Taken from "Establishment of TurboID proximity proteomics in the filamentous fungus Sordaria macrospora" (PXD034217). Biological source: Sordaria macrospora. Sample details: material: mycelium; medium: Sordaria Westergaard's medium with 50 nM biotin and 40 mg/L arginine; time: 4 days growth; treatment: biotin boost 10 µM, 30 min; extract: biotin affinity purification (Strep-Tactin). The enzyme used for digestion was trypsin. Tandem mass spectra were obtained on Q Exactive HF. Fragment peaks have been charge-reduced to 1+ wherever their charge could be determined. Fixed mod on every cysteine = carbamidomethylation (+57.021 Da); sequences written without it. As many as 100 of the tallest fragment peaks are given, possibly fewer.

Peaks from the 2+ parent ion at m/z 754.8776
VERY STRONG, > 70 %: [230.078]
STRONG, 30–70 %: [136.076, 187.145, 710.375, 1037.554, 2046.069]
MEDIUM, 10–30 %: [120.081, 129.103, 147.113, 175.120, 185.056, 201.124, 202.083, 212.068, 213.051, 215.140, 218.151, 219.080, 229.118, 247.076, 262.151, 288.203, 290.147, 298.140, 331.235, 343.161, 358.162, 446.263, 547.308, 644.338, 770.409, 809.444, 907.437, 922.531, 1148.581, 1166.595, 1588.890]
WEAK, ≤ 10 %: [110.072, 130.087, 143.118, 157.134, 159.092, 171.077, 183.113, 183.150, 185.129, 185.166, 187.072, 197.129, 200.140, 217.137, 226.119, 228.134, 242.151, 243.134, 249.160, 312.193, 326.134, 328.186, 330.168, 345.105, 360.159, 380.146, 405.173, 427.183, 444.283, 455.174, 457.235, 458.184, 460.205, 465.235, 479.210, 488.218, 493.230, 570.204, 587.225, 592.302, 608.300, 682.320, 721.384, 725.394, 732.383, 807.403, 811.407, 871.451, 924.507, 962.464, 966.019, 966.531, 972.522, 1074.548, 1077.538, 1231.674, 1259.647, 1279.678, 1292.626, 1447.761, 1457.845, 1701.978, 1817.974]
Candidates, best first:
#1 DNLEDLVYTDIAK - 99%
Mods: none | Calculated mass: 1507.7406 Da | Precursor mass error: +0.0 ppm | Explained intensity: 43% | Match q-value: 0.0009 | Source protein: Tyrosine--tRNA ligase (SMACR_05150, A0A8S8ZM13) | Residues: 306-318 | Measured neutral mass: 1507.741 Da
Fragment matches: 129.103: y1-H2O+ | 130.087: y1-NH3+ | 136.076: imm(Y) | 147.113: y1+ | 200.140: y2-H2O+ | 201.124: y2-NH3+ | 202.083: a2+ | 212.068: b2-H2O+ | 213.051: b2-NH3+ | 218.151: y2+ | 230.078: b2+ | 326.134: b3-NH3+ | 328.186: int DLV | 330.168: int TDI | 331.235: y3+ | 343.161: b3+ | 358.162: int LED | 380.146: int YTD | 446.263: y4+ | 457.235: int EDLV | 493.230: int YTDI | 547.308: y5+ | 570.204: b5-NH3+ | 710.375: y6+ | 809.444: y7+ | 922.531: y8+ | 1037.554: y9+ | 1148.581: y10-H2O+ | 1166.595: y10+ | 1279.678: y11+